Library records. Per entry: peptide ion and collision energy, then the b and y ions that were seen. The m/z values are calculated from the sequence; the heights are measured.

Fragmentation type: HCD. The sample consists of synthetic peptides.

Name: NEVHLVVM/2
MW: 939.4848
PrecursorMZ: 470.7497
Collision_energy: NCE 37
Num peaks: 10
150.058 100 y1
240.614 1 b4 2+
244.093 19 b2
249.127 25 y2
297.156 4 b5 2+
343.161 13 b3
480.220 98 b4
593.304 91 b5
692.373 34 b6
791.441 2 b7

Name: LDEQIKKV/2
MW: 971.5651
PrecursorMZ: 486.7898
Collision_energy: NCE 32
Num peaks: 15
118.086 15 y1
229.118 82 b2
246.181 65 y2
358.161 18 b3
372.734 35 y6 2+
374.276 61 y3
428.250 12 b7 2+
430.248 54 y7 2+
486.219 54 b4
487.360 27 y4
599.304 12 b5
615.419 22 y5
744.461 55 y6
855.493 9 b7
859.488 100 y7

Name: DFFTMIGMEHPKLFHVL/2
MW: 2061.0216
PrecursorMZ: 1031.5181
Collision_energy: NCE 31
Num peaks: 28
132.102 6 y1
231.170 6 y2
263.103 68 b2
368.229 61 y3
410.171 55 b3
511.219 100 b4
515.298 13 y4
628.382 17 y5
642.259 40 b5
654.350 22 y11 2+
710.892 34 y12 2+
755.343 20 b6
756.477 12 y6
776.412 12 y13 2+
812.365 21 b7
826.936 31 y14 2+
853.529 98 y7
900.470 41 y15 2+
916.437 70 b15 2+
943.405 10 b8
965.971 75 b16 2+
974.005 20 y16 2+
990.588 39 y8
1119.631 25 y9
1209.507 20 b10
1250.671 14 y10
1307.693 99 y11
1420.777 30 y12

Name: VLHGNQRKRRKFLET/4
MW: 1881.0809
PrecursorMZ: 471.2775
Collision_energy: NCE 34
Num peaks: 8
120.066 5 y1
213.160 3 b2
350.219 2 b3
511.630 19 y12 3+
557.317 100 y13 3+
588.348 2 b14 3+
595.011 37 y14 3+
766.942 5 y12 2+

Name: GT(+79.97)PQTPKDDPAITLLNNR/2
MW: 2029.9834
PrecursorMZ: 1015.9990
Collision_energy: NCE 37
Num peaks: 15
175.119 7 y1
403.205 6 y3
516.289 7 y4
629.373 7 y5
730.421 16 y6
733.902 5 y13 2+
784.426 7 y14 2+
843.505 4 y7
896.981 6 y16 2+
1011.595 100 y9
1126.621 18 y10
1241.648 10 y11
1369.743 3 y12
1466.796 29 y13
1567.844 8 y14

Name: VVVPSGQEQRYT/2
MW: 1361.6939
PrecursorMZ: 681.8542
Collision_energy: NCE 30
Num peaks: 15
120.066 1 y1
199.144 74 b2
283.129 1 y2
298.213 10 b3
439.230 2 y3
484.725 1 y8 2+
533.252 100 y9 2+
567.289 5 y4
582.786 27 y10 2+
696.331 5 y5
824.390 2 y6
881.411 10 y7
968.443 15 y8
1065.496 87 y9
1164.564 11 y10

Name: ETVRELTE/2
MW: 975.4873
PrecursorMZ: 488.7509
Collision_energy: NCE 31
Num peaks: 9
148.060 100 y1
231.098 24 b2
249.108 63 y2
615.310 26 b5
647.336 18 y5
728.394 46 b6
746.404 38 y6
829.441 29 b7
847.452 11 y7

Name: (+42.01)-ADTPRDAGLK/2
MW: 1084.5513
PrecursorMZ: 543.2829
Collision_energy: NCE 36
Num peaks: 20
147.113 88 y1
229.082 27 b2
260.197 17 y2
317.218 11 y3
330.130 7 b3
378.722 17 y7 2+
388.255 54 y4
429.246 47 y8 2+
470.230 11 b9 2+
486.759 12 y9 2+
503.282 4 y5
583.283 5 b5
659.383 3 y6
698.310 50 b6
756.436 48 y7
769.348 7 b7
826.369 100 b8
857.484 10 y8
939.453 46 b9
972.511 14 y9

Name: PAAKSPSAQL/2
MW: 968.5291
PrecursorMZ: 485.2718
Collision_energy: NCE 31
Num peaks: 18
132.102 46 y1
169.097 89 b2
240.134 46 b3
260.160 28 y2
320.177 17 b7 2+
331.198 7 y3
355.695 54 b8 2+
368.229 38 b4
419.725 49 b9 2+
455.261 50 b5
515.282 57 y5
602.314 23 y6
639.346 26 b7
710.383 100 b8
730.409 15 y7
801.446 63 y8
838.442 39 b9
872.484 71 y9

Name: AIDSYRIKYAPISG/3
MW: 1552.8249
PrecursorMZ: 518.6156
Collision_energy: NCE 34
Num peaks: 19
163.071 100 y2
185.128 38 b2
276.155 2 y3
300.155 7 b3
373.208 14 y4
387.187 1 b4
444.245 2 y5
474.269 1 b8 2+
555.801 6 b9 2+
591.319 20 b10 2+
639.846 5 b11 2+
685.359 19 y12 2+
706.352 6 b6
735.404 1 y7
741.901 4 y13 2+
819.436 4 b7
947.531 4 b8
1110.594 6 b9
1181.631 8 b10

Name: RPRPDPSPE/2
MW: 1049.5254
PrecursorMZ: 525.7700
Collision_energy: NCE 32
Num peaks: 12
245.113 52 y2
254.161 3 b2
311.675 100 b5 2+
332.145 4 y3
360.201 2 b6 2+
403.717 7 b7 2+
410.262 2 b3
429.198 25 y4
622.342 42 b5
641.278 2 y6
797.379 1 y7
894.432 6 y8